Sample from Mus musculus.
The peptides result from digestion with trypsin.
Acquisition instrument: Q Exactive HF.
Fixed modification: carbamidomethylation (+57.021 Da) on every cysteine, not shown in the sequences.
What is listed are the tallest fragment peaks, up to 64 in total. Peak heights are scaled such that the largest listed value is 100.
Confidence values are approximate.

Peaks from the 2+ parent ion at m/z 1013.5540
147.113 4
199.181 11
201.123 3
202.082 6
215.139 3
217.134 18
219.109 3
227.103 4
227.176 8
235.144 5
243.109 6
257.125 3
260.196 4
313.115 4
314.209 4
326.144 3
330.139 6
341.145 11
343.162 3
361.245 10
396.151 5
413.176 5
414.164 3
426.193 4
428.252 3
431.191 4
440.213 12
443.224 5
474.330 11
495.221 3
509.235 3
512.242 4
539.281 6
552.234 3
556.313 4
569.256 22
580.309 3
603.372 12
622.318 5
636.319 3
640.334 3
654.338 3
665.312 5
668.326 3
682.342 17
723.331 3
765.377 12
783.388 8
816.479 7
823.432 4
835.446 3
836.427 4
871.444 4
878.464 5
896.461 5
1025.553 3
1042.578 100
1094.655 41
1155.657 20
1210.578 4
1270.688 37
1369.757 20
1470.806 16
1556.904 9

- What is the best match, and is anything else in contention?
  ILSNQTVDIPENVEITLK [99%]

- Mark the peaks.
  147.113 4 y1
199.181 11 a2
201.123 3 internal LS
202.082 6 internal SN
215.139 3 internal IT
217.134 18 unknown
219.109 3 unknown
227.103 4 internal PE
227.176 8 b2
235.144 5 unknown
243.109 6 internal NQ
257.125 3 unknown
260.196 4 y2
313.115 4 unknown
314.209 4 b3
326.144 3 unknown
330.139 6 internal SNQ
341.145 11 internal PEN
343.162 3 internal ENV
361.245 10 y3
396.151 5 unknown
413.176 5 unknown
414.164 3 unknown
426.193 4 unknown
428.252 3 b4
431.191 4 internal SNQT
440.213 12 internal PENV
443.224 5 internal LSNQ
474.330 11 y4
495.221 3 unknown
509.235 3 unknown
512.242 4 unknown
539.281 6 b5-NH3
552.234 3 unknown
556.313 4 b5
569.256 22 internal PENVE
580.309 3 unknown
603.372 12 y5
622.318 5 unknown
636.319 3 unknown
640.334 3 b6-NH3
654.338 3 unknown
665.312 5 unknown
668.326 3 unknown
682.342 17 internal PENVEI
723.331 3 unknown
765.377 12 unknown
783.388 8 unknown
816.479 7 y7
823.432 4 unknown
835.446 3 unknown
836.427 4 unknown
871.444 4 b8
878.464 5 unknown
896.461 5 unknown
1025.553 3 y9-NH3
1042.578 100 y9
1094.655 41 unknown
1155.657 20 y10
1210.578 4 unknown
1270.688 37 y11
1369.757 20 y12
1470.806 16 y13
1556.904 9 unknown

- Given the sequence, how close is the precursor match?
  The error is -2.9 ppm, given a calculated m/z of 1013.5570.